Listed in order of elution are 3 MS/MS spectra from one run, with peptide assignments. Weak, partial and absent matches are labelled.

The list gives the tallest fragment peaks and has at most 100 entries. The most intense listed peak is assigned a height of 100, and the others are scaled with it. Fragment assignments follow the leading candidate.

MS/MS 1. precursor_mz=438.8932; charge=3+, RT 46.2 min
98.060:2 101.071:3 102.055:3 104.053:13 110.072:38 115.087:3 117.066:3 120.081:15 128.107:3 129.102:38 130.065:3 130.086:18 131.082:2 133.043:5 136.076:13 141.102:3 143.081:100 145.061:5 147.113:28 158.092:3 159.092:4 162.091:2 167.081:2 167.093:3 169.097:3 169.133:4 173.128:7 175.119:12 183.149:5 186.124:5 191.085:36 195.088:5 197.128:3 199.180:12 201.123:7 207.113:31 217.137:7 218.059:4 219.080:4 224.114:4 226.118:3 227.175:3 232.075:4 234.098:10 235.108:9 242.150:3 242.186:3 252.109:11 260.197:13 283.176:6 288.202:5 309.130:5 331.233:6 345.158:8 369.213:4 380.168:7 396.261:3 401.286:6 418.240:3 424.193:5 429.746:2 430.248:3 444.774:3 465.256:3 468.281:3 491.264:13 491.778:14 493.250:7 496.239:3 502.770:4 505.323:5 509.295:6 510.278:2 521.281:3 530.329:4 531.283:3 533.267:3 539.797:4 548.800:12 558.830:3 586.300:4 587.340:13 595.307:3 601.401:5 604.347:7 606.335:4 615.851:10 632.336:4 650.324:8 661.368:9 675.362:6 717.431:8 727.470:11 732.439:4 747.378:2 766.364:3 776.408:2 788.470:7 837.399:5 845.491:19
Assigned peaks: no ion series assigned
Possible identities: not identified
Precursor neutral mass: 1313.658 Da

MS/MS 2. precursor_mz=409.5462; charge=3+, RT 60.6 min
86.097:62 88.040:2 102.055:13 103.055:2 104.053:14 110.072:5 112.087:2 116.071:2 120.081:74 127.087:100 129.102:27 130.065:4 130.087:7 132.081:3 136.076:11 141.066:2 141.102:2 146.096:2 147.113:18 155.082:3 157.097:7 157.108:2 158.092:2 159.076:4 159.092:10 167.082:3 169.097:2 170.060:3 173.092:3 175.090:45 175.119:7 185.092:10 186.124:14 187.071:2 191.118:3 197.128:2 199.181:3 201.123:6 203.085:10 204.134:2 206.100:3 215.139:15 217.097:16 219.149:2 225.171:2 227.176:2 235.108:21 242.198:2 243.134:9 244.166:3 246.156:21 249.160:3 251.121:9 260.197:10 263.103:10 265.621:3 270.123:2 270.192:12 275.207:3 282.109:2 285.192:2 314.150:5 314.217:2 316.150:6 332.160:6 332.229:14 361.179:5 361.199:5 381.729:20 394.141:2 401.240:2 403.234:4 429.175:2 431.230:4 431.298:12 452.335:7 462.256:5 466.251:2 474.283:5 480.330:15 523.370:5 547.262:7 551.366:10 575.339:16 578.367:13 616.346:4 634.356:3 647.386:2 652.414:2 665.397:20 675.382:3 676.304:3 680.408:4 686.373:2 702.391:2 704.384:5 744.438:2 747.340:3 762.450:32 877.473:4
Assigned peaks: no ion series assigned
Possible identities: none found
Precursor neutral mass: 1225.617 Da
Several fragments fit a peptide of similar m/z: RIPLAEWDAR (3+), giving y1 (175.119); y2 (246.156); b2 (270.192); b4 (480.330); y4 (547.262); b5 (551.366); y5 (676.304); b6 (680.408); y6 (747.340)

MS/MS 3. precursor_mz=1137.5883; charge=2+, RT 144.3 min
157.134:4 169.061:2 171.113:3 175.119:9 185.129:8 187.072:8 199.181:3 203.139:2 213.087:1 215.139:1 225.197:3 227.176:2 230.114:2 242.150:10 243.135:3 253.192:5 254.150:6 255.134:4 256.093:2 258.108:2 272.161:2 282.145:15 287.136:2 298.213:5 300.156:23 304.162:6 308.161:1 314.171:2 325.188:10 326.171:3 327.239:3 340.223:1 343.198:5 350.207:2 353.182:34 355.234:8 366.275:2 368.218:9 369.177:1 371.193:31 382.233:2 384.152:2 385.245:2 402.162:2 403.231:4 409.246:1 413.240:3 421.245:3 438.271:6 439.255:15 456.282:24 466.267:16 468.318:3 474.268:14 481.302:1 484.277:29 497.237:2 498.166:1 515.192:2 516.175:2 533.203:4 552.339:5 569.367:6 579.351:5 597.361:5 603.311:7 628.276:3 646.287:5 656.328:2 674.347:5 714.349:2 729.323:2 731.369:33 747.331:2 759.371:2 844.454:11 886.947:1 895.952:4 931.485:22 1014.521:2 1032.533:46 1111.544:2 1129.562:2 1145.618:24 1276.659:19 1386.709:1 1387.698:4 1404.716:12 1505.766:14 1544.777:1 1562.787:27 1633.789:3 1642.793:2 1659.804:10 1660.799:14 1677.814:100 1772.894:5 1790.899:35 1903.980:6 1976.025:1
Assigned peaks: no ion series assigned
Possible identities: unidentified
Precursor neutral mass: 2273.162 Da

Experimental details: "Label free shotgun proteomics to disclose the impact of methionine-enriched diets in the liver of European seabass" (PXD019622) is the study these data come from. The sample was sourced from Dicentrarchus labrax. European seabass juveniles were fed plant-based diets with four dietary methionine levels (0.77%, 1%, 1.36% and 1.66% w/w; 1% is the reference diet) for 85 days in triplicate tanks. Liver proteomes of three fish per tank (nine per diet) were compared by label-free shotgun proteomics to assess the hepatic response to methionine supplementation. Conditions of this sample: material: liver; time: 85 days of feeding. enzyme=trypsin. The instrument in this experiment was Q Exactive.